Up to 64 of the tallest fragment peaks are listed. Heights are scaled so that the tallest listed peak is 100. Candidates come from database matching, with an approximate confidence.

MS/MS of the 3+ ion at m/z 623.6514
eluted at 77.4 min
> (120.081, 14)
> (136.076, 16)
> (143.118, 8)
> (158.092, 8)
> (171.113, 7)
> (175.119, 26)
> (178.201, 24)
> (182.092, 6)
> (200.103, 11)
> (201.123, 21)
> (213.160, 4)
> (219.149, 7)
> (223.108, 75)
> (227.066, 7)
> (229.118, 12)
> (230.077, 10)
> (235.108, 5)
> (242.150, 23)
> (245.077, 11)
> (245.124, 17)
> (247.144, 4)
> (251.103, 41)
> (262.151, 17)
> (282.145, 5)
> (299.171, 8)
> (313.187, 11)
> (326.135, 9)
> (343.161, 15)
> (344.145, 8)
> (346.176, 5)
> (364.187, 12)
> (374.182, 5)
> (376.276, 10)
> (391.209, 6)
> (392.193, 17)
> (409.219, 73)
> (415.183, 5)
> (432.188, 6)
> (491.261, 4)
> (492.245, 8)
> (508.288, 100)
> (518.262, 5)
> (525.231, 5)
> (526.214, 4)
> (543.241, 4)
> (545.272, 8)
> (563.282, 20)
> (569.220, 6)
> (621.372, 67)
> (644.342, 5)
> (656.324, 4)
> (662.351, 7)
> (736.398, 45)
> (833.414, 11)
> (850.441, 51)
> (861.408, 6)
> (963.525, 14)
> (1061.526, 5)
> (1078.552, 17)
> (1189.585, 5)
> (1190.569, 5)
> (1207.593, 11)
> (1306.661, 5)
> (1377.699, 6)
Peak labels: {"y1 +R": 175.119, "y2 +S": 262.151, "y3 +F": 409.219, "y4 +V": 508.288, "y5 +L": 621.372, "y6 +D": 736.398, "y7 +N": 850.441, "y8 +L": 963.525, "y9 +D": 1078.552, "y10 +E": 1207.593, "y11 +V": 1306.661, "y12 +A": 1377.699, "b2 +SY": 251.103, "b3 +I": 364.187, "b4 +Q": 492.245, "b5 +A": 563.282, "b6 +V": 662.351, "y1-NH3": 158.092, "y2-NH3": 245.124, "y3-H2O": 391.209, "y3-NH3": 392.193, "y4-NH3": 491.261, "y7-NH3": 833.414, "y9-NH3": 1061.526, "y10-H2O": 1189.585, "y10-NH3": 1190.569, "b3-H2O": 346.176, "b5-H2O": 545.272, "b6-H2O": 644.342, "a2": 223.108, "AV-CO internal": 143.118, "AV internal": 171.113, "QA internal": 200.103, "VE-CO internal": 201.123, "LV internal": 213.160, "VF-CO internal": 219.149, "ED-H2O internal": 227.066, "VE internal": 229.118, "ND internal": 230.077, "FS internal": 235.108, "IQ internal": 242.150, "ED internal": 245.077, "VF internal": 247.144, "QAV internal": 299.171, "IQA internal": 313.187, "VED-H2O internal": 326.135, "DLN internal": 343.161, "VED internal": 344.145, "AVED internal": 415.183, "imm(F)": 120.081, "imm(Y)": 136.076}
Shortlist:
#1 SYIQAVEDLNDLVFSR, 0.99
Calculated monoisotopic mass: 1867.9316 Da
Matched intensity: 91%
Measured neutral mass: 1867.932 Da
Residues whose order the peaks leave open: S1-Y2

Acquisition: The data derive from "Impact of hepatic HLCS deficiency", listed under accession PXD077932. The sample under study is from Mus musculus. The sample: run type: fraction series; material: liver; genotype: Hlcs floxed; time: 24 h fasted; tmt mix: eGFP-injected control and iCre-injected Hlcs liver knockout; fraction: 14. The peptides result from digestion with trypsin. Data were collected with HCD fragmentation on Orbitrap Fusion Lumos.